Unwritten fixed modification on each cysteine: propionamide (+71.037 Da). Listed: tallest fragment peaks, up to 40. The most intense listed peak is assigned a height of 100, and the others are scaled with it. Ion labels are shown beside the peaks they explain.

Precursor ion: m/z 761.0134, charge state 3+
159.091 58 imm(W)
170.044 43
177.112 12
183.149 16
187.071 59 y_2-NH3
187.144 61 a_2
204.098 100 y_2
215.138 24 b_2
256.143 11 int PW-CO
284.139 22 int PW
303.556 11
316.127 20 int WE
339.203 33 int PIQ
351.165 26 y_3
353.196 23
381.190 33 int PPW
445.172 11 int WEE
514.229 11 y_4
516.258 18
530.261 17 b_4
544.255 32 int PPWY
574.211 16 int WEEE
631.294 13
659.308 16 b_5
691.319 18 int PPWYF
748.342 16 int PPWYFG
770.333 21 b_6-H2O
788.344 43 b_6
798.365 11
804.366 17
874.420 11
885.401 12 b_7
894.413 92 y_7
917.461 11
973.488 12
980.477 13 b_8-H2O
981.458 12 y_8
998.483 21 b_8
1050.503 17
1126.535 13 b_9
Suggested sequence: TLWEEEPIQCSPPWYFGQ [0.99]
Error: -0.6 ppm
Cleavages seen: 12 of 17
Organism: Bos taurus
Precursor neutral mass: 2280.018 Da
Residues the ladder does not order: T1-L2, W3-E4, P12-W14, G17-Q18

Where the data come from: The origin of the sample is Bos taurus. The sample: strain: German Holstein; material: kidney cortex and medulla; medium: total mixed ration, 15% crude protein. Digested with trypsin. What were the spectra measured on? Q Exactive HF.